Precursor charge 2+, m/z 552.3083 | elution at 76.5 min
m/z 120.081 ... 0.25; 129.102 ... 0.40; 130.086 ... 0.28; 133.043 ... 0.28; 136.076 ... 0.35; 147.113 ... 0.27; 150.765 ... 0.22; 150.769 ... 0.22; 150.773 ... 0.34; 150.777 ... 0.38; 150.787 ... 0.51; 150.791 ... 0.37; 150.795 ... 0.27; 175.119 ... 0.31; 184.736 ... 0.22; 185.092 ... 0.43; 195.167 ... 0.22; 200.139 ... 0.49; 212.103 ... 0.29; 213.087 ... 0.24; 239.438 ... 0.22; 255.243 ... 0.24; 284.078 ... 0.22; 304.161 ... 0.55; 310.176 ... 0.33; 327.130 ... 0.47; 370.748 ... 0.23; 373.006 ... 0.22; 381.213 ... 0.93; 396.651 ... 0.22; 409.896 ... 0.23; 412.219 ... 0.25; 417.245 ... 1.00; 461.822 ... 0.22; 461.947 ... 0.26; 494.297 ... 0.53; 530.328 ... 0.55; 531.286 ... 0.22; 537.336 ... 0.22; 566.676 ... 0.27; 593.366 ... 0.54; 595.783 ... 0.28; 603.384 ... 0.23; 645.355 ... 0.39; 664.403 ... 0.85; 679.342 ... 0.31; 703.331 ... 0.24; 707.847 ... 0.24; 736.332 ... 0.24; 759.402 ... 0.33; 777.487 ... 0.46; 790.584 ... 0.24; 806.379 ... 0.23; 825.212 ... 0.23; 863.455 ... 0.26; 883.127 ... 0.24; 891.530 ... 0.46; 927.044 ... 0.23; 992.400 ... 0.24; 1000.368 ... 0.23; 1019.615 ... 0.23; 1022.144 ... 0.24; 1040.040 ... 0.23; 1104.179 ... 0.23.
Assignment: DPNLAVIAYK
Reliability: high
Formula: C51H82N12O15; Explained intensity: 31%; Backbone bonds with an ion: 8 of 9; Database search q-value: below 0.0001; Source protein: Clathrin heavy chain (CHLRE_02g101400v5, A0A2K3E2B8); Protein positions: 924-933; Protein's organism: Chlamydomonas reinhardtii
Assignments:
m/z 120.081 ... 0.25 "?"; 129.102 ... 0.40 "y1-H2O"; 130.086 ... 0.28 "y1-NH3"; 133.043 ... 0.28 "?"; 136.076 ... 0.35 "imm Y"; 147.113 ... 0.27 "y1"; 150.765 ... 0.22 "?"; 150.769 ... 0.22 "?"; 150.773 ... 0.34 "?"; 150.777 ... 0.38 "?"; 150.787 ... 0.51 "?"; 150.791 ... 0.37 "?"; 150.795 ... 0.27 "?"; 175.119 ... 0.31 "?"; 184.736 ... 0.22 "?"; 185.092 ... 0.43 "a2"; 195.167 ... 0.22 "?"; 200.139 ... 0.49 "?"; 212.103 ... 0.29 "?"; 213.087 ... 0.24 "b2"; 239.438 ... 0.22 "?"; 255.243 ... 0.24 "?"; 284.078 ... 0.22 "?"; 304.161 ... 0.55 "?"; 310.176 ... 0.33 "y2"; 327.130 ... 0.47 "b3"; 370.748 ... 0.23 "?"; 373.006 ... 0.22 "?"; 381.213 ... 0.93 "y3"; 396.651 ... 0.22 "?"; 409.896 ... 0.23 "?"; 412.219 ... 0.25 "?"; 417.245 ... 1.00 "?"; 461.822 ... 0.22 "?"; 461.947 ... 0.26 "?"; 494.297 ... 0.53 "y4"; 530.328 ... 0.55 "?"; 531.286 ... 0.22 "?"; 537.336 ... 0.22 "?"; 566.676 ... 0.27 "?"; 593.366 ... 0.54 "y5"; 595.783 ... 0.28 "?"; 603.384 ... 0.23 "?"; 645.355 ... 0.39 "?"; 664.403 ... 0.85 "y6"; 679.342 ... 0.31 "?"; 703.331 ... 0.24 "?"; 707.847 ... 0.24 "?"; 736.332 ... 0.24 "?"; 759.402 ... 0.33 "?"; 777.487 ... 0.46 "y7"; 790.584 ... 0.24 "?"; 806.379 ... 0.23 "?"; 825.212 ... 0.23 "?"; 863.455 ... 0.26 "?"; 883.127 ... 0.24 "?"; 891.530 ... 0.46 "y8"; 927.044 ... 0.23 "?"; 992.400 ... 0.24 "?"; 1000.368 ... 0.23 "?"; 1019.615 ... 0.23 "?"; 1022.144 ... 0.24 "?"; 1040.040 ... 0.23 "?"; 1104.179 ... 0.23 "?".

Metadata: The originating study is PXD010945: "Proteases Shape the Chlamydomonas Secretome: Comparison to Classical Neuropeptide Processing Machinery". Source organism: Chlamydomonas reinhardtii. The sample: material: soluble secretome of mating gametes; extract: SDS-PAGE gel slice, tryptic digest. Proteolysis: trypsin. Acquisition was done on Orbitrap Fusion.